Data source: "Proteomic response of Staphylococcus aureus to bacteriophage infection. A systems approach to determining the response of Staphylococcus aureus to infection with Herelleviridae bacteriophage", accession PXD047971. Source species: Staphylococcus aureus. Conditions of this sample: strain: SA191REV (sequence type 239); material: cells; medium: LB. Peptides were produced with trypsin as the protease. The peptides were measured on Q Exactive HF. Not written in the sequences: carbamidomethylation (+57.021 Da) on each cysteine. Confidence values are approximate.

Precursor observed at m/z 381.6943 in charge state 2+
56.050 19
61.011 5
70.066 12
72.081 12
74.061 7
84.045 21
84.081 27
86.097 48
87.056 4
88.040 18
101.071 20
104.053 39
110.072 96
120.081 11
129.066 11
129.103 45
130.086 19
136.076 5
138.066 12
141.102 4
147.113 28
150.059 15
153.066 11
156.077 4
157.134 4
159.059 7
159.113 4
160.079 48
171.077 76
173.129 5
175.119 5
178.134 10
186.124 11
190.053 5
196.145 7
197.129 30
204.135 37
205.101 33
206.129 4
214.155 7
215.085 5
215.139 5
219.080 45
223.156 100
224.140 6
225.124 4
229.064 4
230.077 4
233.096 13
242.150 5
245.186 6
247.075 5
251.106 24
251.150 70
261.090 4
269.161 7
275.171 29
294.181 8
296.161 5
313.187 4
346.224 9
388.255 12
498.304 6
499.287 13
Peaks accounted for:
y1	147.113
y2	204.135
y3	275.171
y4	388.255
b2	247.075
y1-H2O	129.103
y1-NH3	130.086
y2-H2O	186.124
y5-NH3	499.287
b2-H2O	229.064
a1	88.040
a2	219.080
int LAG	242.150
int QLA	313.187
imm. Q-NH3	84.045
imm. K-NH3	84.081
imm. L/I	86.097
imm. Q	101.071
imm. M	104.053
Interpretation: DMQLAGK (prob. 0.98)
Formula: C31H55N9O11S; Theoretical neutral mass: 761.3742 Da; Taxon: Staphylococcus aureus